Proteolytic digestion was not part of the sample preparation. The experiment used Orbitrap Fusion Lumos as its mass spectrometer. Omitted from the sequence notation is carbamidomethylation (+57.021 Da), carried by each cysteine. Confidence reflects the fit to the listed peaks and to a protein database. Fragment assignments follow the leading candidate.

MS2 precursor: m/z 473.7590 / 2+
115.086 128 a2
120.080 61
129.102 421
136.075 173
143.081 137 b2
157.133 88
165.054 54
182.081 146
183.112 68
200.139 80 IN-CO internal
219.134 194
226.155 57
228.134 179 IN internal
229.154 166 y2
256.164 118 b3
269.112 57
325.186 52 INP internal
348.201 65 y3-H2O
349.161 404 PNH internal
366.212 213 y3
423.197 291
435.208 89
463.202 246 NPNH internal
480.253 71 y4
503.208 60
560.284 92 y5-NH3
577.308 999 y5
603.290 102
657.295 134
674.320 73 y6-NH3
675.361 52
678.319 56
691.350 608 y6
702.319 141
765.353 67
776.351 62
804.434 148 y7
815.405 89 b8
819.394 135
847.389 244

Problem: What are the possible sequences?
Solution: AAINPNHPL (firm)

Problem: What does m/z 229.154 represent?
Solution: The peak at m/z 229.154 is y2: the last 2 residues (PL), charge 1+.

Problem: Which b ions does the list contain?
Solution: b2, b3 and b8.

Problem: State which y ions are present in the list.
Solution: y2, y3, y4, y5, y6 and y7.

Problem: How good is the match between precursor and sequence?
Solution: Theoretical m/z = 473.7589, thus error = +0.2 ppm.